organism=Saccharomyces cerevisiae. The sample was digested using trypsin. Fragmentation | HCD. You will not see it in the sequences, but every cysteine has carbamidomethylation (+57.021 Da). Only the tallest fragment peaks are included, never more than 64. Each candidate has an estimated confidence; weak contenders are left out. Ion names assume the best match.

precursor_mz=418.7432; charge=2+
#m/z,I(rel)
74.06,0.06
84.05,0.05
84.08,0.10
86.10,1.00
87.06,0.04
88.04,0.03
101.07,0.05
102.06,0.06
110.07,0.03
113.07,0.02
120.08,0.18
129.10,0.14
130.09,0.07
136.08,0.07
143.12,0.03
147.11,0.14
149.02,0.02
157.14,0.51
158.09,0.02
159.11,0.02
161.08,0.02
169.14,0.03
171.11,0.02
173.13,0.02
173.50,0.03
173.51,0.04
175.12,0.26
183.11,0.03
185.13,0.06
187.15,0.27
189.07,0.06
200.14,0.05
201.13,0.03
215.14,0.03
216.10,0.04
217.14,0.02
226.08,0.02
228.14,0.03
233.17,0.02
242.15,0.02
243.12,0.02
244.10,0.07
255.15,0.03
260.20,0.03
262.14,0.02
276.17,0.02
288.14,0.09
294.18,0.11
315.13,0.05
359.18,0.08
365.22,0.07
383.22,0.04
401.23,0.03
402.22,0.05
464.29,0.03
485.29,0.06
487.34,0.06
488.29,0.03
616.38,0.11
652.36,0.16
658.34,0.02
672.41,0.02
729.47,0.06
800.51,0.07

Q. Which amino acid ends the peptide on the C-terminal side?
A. Lysine, i.e. K.

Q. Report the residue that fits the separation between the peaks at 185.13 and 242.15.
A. They sit 57.02 apart, and that matches glycine (G) (residue mass 57.02).

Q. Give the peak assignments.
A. 147.11 [y1 +K], 294.18 [y2 +F], 365.22 [y3 +A], 464.29 [y4 +V], 652.36 [y6 +GM], 383.22 [y7(2+) +I], 185.13 [b2 +AI], 242.15 [b3 +G], 129.10 [y1-18], 130.09 [y1-17], 276.17 [y2-18], 157.14 [a2], 143.12 [internal IG-28], 161.08 [internal GM-28], 171.11 [internal IG], 189.07 [internal GM], 288.14 [internal GMV], 359.18 [internal GMVA], 84.08 [immonium K-17], 86.10 [immonium L/I], 120.08 [immonium F]

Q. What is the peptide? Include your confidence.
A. AIGMVAFK (very high, 99%)